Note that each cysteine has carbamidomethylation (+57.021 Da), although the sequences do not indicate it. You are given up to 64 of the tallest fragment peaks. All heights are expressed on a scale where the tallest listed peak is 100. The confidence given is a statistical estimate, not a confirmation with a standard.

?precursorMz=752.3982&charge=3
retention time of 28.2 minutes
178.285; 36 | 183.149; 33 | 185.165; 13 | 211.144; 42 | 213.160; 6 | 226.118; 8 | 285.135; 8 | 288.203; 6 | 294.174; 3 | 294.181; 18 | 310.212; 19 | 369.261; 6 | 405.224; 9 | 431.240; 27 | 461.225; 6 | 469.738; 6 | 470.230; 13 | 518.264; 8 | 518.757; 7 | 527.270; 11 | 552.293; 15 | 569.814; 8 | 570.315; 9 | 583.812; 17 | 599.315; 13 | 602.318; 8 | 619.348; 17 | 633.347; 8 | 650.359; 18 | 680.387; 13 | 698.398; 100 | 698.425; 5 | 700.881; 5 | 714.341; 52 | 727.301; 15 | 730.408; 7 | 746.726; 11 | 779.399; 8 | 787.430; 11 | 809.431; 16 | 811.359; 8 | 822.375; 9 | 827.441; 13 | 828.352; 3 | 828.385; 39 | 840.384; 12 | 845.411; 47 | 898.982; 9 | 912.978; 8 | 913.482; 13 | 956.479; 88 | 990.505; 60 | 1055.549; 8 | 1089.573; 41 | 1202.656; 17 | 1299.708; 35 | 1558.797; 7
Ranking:
1. VLRDDDNKPLVYEPGLHFK 99%
PTMs: none | Molecular formula: C103H159N27O30 | Theoretical neutral mass: 2254.1746 Da | Precursor mass error: -0.8 ppm | Explained intensity: 77% | Cleavages seen: 13 of 18 | Protein: Modulator of FtsH protease HflC (hflC, P0ABC5) | Position in protein: 37-55 | Taxon: Escherichia coli
Peak annotations: PL-CO internal 183.15; a2 185.17; PL internal 211.14; b2 213.16; HF internal 285.14; y2 294.18; PLV internal 310.21; b3 369.26; PGLH internal 405.22; y3 431.24; b8-H2O 2+ 469.74; b8-NH3 2+ 470.23; b9-H2O 2+ 518.26; b9-NH3 2+ 518.76; b9 2+ 527.27; PGLHF internal 552.29; b10 2+ 583.81; b5 599.32; PLVYE internal 602.32; b11 2+ 633.35; y11 2+ 650.36; y6 698.40; b6 714.34; precursor-NH3 3+ 746.73; b13 2+ 779.40; y7-H2O 809.43; b7-NH3 811.36; y7 827.44; b7 828.39; b16 2+ 912.98; b16 2+ isotope 913.48; b8 956.48; y8 990.51; y9 1089.57; y10 1202.66; y11 1299.71

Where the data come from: The analysed material came from Escherichia coli. Conditions of this sample: run type: fraction series; strain: K12; material: affinity pull-down eluate from cell lysate; genotype: SPA-tagged yacL; treatment: anti-FLAG pull-down, bait YacL; extract: sulfo-SDA crosslinked tryptic peptides, peptide size exclusion fraction; fraction: SEC fraction 08. Digestion protease: trypsin. Recorded on Orbitrap Fusion Lumos.